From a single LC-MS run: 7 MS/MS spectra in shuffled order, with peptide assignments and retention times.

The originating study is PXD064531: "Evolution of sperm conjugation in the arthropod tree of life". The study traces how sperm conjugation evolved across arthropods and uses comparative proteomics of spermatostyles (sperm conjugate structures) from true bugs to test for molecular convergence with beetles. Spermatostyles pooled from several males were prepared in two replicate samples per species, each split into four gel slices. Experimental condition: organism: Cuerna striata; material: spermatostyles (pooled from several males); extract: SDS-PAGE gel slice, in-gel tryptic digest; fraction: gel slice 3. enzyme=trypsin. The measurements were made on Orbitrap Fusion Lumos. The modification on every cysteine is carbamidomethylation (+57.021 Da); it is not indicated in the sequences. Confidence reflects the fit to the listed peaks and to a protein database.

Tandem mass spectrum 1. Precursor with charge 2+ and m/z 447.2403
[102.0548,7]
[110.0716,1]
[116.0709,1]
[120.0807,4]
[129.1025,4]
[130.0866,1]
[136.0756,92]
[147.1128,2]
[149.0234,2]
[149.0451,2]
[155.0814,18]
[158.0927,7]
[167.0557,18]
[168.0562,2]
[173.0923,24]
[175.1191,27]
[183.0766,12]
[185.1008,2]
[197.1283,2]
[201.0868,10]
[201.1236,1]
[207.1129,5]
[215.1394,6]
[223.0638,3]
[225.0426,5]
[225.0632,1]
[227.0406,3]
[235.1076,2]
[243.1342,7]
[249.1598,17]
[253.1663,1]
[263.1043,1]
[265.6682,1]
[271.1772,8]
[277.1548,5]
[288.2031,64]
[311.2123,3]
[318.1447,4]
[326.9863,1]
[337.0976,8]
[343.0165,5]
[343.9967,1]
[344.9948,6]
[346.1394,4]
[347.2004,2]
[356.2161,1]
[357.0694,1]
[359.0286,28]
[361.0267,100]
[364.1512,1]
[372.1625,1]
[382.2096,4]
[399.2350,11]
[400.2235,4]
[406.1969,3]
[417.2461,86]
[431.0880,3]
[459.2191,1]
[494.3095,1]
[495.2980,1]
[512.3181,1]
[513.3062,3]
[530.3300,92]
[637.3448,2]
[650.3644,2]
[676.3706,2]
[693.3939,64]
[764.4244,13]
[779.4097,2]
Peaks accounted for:
175.1191,y1 +R
288.2031,y2 +L
417.2461,y3 +E
530.3300,y4 +L
265.6682,y4^2+
693.3939,y5 +Y
347.2004,y5^2+
764.4244,y6 +A
201.0868,b2 +EA
364.1512,b3 +Y
158.0927,y1-NH3
271.1772,y2-NH3
399.2350,y3-H2O
400.2235,y3-NH3
512.3181,y4-H2O
513.3062,y4-NH3
676.3706,y5-NH3
183.0766,b2-H2O
346.1394,b3-H2O
459.2191,b4-H2O
102.0548,a1
173.0923,a2
207.1129,internal AY-CO
215.1394,internal LE-CO
235.1076,internal AY
243.1342,internal LE
249.1598,internal YL-CO
277.1548,internal YL
356.2161,internal LEL
406.1969,internal YLE
136.0756,Imm-Y
Candidates:
1) EAYLELR, 99%
tR = 61.5 min

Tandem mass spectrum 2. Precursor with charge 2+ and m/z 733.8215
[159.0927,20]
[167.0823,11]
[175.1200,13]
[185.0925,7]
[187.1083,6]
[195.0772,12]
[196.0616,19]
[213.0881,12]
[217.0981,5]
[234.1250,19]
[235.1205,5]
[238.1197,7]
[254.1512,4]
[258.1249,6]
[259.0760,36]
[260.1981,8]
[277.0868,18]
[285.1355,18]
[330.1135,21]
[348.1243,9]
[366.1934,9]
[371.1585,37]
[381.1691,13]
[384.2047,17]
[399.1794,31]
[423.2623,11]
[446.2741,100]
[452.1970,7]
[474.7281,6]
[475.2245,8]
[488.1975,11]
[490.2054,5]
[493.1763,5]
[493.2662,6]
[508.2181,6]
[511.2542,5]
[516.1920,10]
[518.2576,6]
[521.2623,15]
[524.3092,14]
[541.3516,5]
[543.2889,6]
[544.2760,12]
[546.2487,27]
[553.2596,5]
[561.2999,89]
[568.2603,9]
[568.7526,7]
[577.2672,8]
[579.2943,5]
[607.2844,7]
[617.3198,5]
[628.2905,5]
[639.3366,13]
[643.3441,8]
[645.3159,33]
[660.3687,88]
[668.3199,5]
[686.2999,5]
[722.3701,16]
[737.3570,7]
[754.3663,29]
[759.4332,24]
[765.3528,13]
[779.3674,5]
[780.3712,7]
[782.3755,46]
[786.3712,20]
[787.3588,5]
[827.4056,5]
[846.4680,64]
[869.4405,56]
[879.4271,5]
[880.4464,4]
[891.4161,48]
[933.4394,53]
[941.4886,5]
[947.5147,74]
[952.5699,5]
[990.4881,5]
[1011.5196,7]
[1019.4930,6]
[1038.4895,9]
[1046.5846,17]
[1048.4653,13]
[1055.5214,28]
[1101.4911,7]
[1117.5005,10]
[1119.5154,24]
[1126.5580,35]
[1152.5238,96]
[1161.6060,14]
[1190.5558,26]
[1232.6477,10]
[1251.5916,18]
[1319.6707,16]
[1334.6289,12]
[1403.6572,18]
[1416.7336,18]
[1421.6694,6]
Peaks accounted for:
260.1981,y2 +IK
423.2623,y3 +Y
524.3092,y4 +T
639.3366,y5 +D
786.3712,y6 +M[Oxidation]
933.4394,y7 +F
1119.5154,y8 +W
1190.5558,y9 +A
277.0868,b2 +EM[Oxidation]
348.1243,b3 +A
722.3701,y6-CH4SO
869.4405,y7-CH4SO
1055.5214,y8-CH4SO
1126.5580,y9-CH4SO
213.0881,b2-CH4SO
259.0760,b2-H2O
330.1135,b3-H2O
516.1920,b4-H2O
159.0927,Imm-W
Candidates:
1) EM[Oxidation]AWFM[Oxidation]DTYIK, 99%
tR = 82.9 min

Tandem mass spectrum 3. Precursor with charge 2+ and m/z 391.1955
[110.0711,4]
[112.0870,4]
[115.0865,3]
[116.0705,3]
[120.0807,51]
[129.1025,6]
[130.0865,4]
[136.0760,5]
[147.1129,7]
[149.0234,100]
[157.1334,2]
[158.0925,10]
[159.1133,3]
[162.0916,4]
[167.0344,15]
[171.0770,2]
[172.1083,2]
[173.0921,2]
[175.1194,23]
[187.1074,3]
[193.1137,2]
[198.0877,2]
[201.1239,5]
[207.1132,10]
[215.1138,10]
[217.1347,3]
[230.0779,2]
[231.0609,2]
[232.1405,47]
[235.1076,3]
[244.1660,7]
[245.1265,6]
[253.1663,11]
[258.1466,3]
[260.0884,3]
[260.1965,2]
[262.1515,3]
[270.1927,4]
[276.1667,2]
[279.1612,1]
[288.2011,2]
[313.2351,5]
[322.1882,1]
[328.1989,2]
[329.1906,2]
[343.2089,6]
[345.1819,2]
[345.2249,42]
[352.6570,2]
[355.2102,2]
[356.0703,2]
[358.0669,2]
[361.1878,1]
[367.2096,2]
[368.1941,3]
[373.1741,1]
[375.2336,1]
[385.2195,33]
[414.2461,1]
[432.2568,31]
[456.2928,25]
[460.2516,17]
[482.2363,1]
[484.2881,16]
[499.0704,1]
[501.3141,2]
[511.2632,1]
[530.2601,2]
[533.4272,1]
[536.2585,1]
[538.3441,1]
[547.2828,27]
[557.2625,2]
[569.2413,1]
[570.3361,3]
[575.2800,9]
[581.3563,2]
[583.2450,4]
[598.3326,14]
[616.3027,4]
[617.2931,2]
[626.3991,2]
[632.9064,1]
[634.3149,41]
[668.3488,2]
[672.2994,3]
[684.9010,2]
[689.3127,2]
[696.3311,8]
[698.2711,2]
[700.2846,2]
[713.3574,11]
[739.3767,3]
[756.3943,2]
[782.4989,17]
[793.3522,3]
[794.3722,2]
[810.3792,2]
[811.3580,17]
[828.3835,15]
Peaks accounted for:
175.1194,y1 +R
262.1515,y2 +S
375.2336,y3 +L
432.2568,y4 +G
547.2828,y5 +D
634.3149,y6 +S
235.1076,b2 +FS
158.0925,y1-NH3
245.1265,y2-NH3
414.2461,y4-H2O
530.2601,y5-NH3
616.3027,y6-H2O
617.2931,y6-NH3
207.1132,a2
258.1466,internal GLS
260.0884,internal SDG
373.1741,internal SDGL
112.0870,Imm-R-NH3
120.0807,Imm-F
Candidates:
1) FSDGLSR, 99%
Probable second peptide in the scan: LRDVNDDIGR, 3+, precursor 391.54. Ions: y2 232.1405, b2 270.1927, y3 345.2249, b3 385.2195, y4 460.2516, b4 484.2881, y5 575.2800, b5 598.3326, b6 713.3574, b7 828.3835
tR = 41.2 min

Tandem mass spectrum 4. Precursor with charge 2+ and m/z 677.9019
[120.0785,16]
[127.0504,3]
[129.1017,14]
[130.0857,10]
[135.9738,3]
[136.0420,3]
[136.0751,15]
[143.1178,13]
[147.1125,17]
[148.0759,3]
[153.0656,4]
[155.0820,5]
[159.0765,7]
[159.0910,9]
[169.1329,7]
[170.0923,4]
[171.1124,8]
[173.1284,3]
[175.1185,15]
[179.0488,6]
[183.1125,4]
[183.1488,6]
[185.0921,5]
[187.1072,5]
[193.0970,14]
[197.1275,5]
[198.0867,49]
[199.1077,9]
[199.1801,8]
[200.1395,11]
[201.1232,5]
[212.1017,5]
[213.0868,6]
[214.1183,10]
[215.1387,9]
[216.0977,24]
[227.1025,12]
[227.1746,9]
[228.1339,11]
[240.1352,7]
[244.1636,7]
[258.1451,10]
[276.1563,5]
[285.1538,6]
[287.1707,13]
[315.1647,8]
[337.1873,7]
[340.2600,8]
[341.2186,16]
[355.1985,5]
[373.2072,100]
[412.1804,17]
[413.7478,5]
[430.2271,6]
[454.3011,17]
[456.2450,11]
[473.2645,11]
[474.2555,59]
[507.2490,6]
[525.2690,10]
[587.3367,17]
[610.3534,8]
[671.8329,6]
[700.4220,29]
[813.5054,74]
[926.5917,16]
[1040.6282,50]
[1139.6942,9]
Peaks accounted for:
147.1125,y1 +K
276.1563,y2 +E
373.2072,y3 +P
474.2555,y4 +T
587.3367,y5 +I
700.4220,y6 +L
813.5054,y7 +L
926.5917,y8 +I
1040.6282,y9 +N
1139.6942,y10 +V
216.0977,b3 +GSA
315.1647,b4 +V
129.1017,y1-H2O
130.0857,y1-NH3
258.1451,y2-H2O
355.1985,y3-H2O
456.2450,y4-H2O
127.0504,b2-H2O
198.0867,b3-H2O
412.1804,b5-NH3
525.2690,b6-NH3
287.1707,a4
143.1178,internal AV-CO
159.0765,internal SA
171.1124,internal AV
197.1275,internal IT-H2O
199.1077,internal TP
199.1801,internal IL-CO
200.1395,internal NI-CO
214.1183,internal VN
215.1387,internal IT
227.1025,internal PE
227.1746,internal IL
228.1339,internal NI
285.1538,internal AVN
340.2600,internal ILL
341.2186,internal NIL
454.3011,internal NILL
Candidates:
1) GSAVNILLITPEK, 99%
tR = 85.7 min

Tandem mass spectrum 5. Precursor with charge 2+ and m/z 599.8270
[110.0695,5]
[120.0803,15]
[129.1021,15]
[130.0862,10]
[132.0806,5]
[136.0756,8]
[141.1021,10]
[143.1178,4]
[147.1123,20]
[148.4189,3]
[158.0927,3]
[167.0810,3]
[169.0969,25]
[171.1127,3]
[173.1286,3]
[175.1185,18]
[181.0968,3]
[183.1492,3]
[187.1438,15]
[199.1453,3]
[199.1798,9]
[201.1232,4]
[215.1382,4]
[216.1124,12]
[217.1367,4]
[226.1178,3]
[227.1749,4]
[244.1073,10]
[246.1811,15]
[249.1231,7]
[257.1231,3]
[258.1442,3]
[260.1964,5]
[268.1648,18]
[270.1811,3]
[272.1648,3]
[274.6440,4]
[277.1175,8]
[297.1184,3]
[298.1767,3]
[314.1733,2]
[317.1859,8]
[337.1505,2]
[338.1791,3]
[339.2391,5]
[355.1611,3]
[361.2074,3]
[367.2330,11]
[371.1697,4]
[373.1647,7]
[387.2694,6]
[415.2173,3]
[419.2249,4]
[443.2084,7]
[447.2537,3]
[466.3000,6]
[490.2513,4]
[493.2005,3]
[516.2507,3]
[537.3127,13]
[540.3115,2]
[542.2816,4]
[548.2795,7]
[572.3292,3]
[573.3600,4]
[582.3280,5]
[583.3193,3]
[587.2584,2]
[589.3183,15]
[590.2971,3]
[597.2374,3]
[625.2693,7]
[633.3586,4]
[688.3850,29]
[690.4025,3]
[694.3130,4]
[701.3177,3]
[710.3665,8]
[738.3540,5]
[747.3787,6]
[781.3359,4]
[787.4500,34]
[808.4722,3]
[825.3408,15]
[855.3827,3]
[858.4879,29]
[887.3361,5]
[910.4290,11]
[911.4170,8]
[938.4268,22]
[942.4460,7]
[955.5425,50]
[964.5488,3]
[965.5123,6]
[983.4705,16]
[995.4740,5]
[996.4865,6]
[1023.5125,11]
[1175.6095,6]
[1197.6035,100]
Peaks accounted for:
147.1123,y1 +K
246.1811,y2 +V
361.2074,y3 +D
490.2513,y4 +E
589.3183,y5 +V
688.3850,y6 +V
787.4500,y7 +V
858.4879,y8 +A
955.5425,y9 +P
244.1073,b2 +GW
129.1021,y1-H2O
130.0862,y1-NH3
216.1124,a2
268.1648,internal PAV
270.1811,internal AVV
367.2330,internal PAVV
466.3000,internal PAVVV
Candidates:
1) GWPAVVVEDVK, 99%
tR = 81.0 min

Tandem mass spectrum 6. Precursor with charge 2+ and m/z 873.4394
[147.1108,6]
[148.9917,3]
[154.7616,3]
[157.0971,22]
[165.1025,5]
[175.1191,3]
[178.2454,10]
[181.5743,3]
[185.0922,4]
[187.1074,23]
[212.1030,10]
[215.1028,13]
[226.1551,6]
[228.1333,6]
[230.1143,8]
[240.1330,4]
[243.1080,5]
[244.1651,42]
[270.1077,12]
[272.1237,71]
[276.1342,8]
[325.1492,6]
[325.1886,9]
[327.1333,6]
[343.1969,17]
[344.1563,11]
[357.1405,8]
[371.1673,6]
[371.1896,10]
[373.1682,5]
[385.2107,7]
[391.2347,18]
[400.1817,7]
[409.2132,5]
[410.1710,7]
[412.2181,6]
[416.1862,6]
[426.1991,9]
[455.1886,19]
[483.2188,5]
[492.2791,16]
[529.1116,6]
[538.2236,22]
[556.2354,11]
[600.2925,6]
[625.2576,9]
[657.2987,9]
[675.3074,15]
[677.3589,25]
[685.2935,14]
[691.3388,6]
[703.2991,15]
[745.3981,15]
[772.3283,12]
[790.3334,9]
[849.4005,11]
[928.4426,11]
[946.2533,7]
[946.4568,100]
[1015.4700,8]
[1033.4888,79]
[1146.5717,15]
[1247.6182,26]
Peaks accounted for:
147.1108,y1 +K
244.1651,y2 +P
391.2347,y3 +F
492.2791,y4 +T
677.3589,y6 +GQ
849.4005,y8 +GD
946.4568,y9 +P
1033.4888,y10 +S
1146.5717,y11 +L
1247.6182,y12 +T
157.0971,b2 +GV
272.1237,b3 +D
371.1896,b4 +V
600.2925,b6 +QT
226.1551,y2-H2O
928.4426,y9-H2O
1015.4700,y10-H2O
343.1969,a4
185.0922,internal SP
187.1074,internal VD-CO
212.1030,internal QT-H2O
215.1028,internal VD
228.1333,internal VQ
230.1143,internal QT
270.1077,internal PGD
357.1405,internal SPGD
455.1886,internal PGDGQ
556.2354,internal PGDGQT
Candidates:
1) GVDVQTLSPGDGQTFPK, 99%
tR = 72.2 min

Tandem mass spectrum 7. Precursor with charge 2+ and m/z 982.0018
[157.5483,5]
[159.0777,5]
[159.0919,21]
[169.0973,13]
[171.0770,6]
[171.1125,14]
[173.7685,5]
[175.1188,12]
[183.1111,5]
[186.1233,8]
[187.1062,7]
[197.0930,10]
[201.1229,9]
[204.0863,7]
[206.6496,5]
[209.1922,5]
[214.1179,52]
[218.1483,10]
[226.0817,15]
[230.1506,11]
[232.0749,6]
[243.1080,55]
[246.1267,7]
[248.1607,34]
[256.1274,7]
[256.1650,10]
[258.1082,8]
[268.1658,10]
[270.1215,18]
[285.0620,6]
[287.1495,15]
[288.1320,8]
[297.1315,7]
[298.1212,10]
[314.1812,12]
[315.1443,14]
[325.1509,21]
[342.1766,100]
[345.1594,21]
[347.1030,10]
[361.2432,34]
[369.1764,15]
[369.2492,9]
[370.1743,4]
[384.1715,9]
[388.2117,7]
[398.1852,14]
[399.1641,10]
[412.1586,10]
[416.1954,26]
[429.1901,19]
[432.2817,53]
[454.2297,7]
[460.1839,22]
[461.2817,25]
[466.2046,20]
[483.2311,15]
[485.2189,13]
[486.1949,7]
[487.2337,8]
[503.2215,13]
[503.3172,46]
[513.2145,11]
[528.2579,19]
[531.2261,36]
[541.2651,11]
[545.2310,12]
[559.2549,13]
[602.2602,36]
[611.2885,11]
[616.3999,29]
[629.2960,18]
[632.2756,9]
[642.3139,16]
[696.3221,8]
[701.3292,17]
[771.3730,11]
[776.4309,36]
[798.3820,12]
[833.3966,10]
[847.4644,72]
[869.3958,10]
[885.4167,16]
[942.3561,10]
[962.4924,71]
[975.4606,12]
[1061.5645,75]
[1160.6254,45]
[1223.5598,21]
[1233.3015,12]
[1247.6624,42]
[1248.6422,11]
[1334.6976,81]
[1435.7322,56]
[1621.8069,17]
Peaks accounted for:
248.1607,y2 +TK
361.2432,y3 +L
432.2817,y4 +A
503.3172,y5 +A
616.3999,y6 +L
776.4309,y7 +C
847.4644,y8 +A
962.4924,y9 +D
1061.5645,y10 +V
1160.6254,y11 +V
1247.6624,y12 +S
1334.6976,y13 +S
1435.7322,y14 +T
1621.8069,y15 +W
214.1179,b2 +VN
342.1766,b3 +Q
528.2579,b4 +W
629.2960,b5 +T
230.1506,y2-H2O
197.0930,b2-NH3
325.1509,b3-NH3
611.2885,b5-H2O
885.4167,b8-NH3
186.1233,a2
314.1812,a3
169.0973,internal SV-H2O
187.1062,internal SV
232.0749,internal AC
243.1080,internal NQ
256.1650,internal LAA
270.1215,internal WT-H2O
287.1495,internal QW-CO
288.1320,internal WT
315.1443,internal QW
345.1594,internal ACL
347.1030,internal DAC
369.2492,internal LAAL
416.1954,internal ACLA
429.1901,internal NQW
460.1839,internal DACL
503.2215,internal QWTS
159.0919,Imm-W
Candidates:
1) VNQWTSSVVDACLAALTK, 99%
tR = 101.7 min